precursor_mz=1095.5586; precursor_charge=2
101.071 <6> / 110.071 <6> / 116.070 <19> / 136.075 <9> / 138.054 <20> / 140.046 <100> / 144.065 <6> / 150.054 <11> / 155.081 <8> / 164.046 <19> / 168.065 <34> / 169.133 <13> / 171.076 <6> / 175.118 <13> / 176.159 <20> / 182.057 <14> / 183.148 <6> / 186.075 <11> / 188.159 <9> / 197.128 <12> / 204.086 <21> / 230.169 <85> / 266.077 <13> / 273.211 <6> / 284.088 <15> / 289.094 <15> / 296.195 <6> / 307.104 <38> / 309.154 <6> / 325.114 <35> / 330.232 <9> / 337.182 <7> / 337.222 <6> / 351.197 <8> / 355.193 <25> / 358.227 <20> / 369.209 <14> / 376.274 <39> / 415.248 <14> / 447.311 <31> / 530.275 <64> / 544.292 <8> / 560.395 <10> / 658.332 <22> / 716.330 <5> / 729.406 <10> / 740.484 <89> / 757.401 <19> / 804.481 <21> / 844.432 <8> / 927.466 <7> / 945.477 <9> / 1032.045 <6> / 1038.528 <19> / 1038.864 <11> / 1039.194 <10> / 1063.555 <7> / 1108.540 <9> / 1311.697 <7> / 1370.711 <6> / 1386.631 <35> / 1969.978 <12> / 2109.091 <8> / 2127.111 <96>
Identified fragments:
376.274  y1
447.311  y2
560.395  y3
804.481  y5
358.227  b1
415.248  b2
530.275  b3
658.332  b4
757.401  b5
844.432  b6
945.477  b7
1108.540  b8
1386.631  b10
740.484  y5-CH4SO
927.466  b7-H2O
330.232  a1
729.406  a5
1063.555  p-CH4SO++
101.071  imm. Q
136.075  imm. Y
230.169  cleaved tag
Top hit: (tmt)-QGDQVSTYYDPM(ox)IAK(tmt) - confident
Modifications: a TMT 6/10/11-plex tag on the N-terminus, oxidation on M12 and a TMT 6/10/11-plex tag on K15
Error: -2.5 ppm
Matched intensity: 42%
Neutral mass: 2189.103 Da

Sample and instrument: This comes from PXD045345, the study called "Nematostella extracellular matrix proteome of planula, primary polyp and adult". Organism: Nematostella vectensis. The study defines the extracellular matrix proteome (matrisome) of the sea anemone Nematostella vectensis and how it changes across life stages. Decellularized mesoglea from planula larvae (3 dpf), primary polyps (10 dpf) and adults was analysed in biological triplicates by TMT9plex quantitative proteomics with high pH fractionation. Sample details: material: decellularized mesoglea (extracellular matrix). The proteins were cleaved with trypsin. Instrument of acquisition: Q Exactive.